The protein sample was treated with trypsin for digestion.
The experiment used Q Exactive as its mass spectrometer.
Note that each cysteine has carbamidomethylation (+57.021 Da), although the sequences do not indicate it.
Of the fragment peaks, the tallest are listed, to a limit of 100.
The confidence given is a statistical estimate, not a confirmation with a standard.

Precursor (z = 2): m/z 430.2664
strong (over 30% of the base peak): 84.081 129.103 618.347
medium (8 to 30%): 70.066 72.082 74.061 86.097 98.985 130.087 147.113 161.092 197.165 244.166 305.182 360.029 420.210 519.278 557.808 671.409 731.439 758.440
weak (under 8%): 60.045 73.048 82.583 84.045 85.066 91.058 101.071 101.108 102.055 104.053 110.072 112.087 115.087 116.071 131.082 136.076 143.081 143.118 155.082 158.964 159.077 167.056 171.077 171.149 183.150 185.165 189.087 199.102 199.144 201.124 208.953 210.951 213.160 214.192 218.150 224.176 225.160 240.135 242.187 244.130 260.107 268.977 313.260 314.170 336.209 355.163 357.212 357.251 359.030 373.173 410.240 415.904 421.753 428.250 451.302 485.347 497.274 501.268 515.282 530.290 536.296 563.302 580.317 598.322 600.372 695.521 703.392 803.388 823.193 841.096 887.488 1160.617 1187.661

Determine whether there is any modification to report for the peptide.
None.

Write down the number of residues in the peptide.
8 residues.

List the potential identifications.
1) KIVVDSAK: secure

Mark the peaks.
- y1, 147.113
- y2, 218.150
- y3, 305.182
- y4, 420.210
- y5, 519.278
- y6, 618.347
- b2, 242.187
- b7^2, 357.212
- y1-18, 129.103
- y1-17, 130.087
- y2-17, 201.124
- y5-18, 501.268
- b2-18, 224.176
- b2-17, 225.160
- a1, 101.108
- a2, 214.192
- a3, 313.260
- parent-17^2, 421.753
- internal-VVD, 314.170
- internal-VDSA, 373.173
- immonium S, 60.045
- immonium V, 72.082
- immonium K-17, 84.081
- immonium L/I, 86.097
Likely interfering peptide: TSADKLPK/2 at m/z 430.25, with b2 189.087, y2 244.166, y3 357.251, y4 485.347, y5 600.372, y6 671.409, y7 758.440